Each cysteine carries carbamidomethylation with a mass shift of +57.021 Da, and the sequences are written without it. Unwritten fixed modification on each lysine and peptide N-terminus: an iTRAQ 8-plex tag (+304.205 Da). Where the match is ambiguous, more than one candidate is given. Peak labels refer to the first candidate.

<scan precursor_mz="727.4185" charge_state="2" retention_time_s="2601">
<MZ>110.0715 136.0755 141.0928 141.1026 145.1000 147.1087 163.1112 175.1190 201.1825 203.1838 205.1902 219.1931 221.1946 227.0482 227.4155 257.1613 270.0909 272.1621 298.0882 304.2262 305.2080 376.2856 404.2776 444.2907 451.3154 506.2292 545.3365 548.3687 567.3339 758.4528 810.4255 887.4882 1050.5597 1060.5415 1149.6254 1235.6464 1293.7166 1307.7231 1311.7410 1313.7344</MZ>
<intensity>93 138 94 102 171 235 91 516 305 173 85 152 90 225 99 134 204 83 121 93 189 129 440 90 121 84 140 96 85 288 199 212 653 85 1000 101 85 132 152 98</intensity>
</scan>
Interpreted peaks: imm(Y) = 136.0755; y1 = 175.1190; y2-NH3 = 257.1613; a1 = 376.2856; b1 = 404.2776; y4 = 444.2907; y5 = 545.3365; b2 = 567.3339; y7 = 758.4528; b4 = 810.4255; y8 = 887.4882; y9 = 1050.5597
Peptide matches:
#1 VYENVTGLVR	high
Calculated monoisotopic mass: 1452.8243 Da; Error: -1.3 ppm; Backbone bonds with an ion: 7 of 9; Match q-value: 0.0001; Observed mass: 1452.822 Da

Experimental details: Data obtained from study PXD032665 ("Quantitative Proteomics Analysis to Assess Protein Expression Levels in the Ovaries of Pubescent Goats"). Sample: Capra hircus. Experimental condition: strain: Anhui white goat; material: ovary; itraq mix: prepubertal and pubertal ovaries. Protease used: trypsin. The mass spectrometer used for acquisition was Q Exactive HF.